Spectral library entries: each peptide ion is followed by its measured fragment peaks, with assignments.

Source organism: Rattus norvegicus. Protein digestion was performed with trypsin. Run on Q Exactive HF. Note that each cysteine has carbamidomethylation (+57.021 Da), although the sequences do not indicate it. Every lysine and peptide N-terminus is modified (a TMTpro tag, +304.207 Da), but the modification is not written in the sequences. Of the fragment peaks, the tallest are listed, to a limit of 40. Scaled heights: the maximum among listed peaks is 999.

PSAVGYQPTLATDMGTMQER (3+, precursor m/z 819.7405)
157.097; 97 "internal VG"
167.082; 127
175.119; 119 "y(1)"
185.092; 137
238.119; 224
256.129; 320
327.203; 135
355.198; 82
440.283; 223
525.300; 195
542.326; 98 "b(3)-H2O"
596.337; 82
624.368; 61
625.366; 97
653.359; 321
695.406; 65
721.330; 132 "y(6)"
752.428; 159
823.465; 59
852.370; 521 "y(7)"
879.490; 145 "b(6)"
896.516; 96
967.397; 168 "y(8)"
1007.549; 156 "b(7)"
1068.445; 345 "y(9)"
1139.482; 488 "y(10)"
1252.566; 272 "y(11)"
1353.615; 161 "y(12)"
1433.655; 124
1450.667; 999 "y(13)"
1561.702; 83 "y(14)-NH3"
1578.726; 70 "y(14)"
1638.876; 157
1947.898; 68
2045.995; 74
2085.997; 122
2104.021; 322
2203.089; 74
2298.154; 101
2302.167; 113
Estimated probability: 99%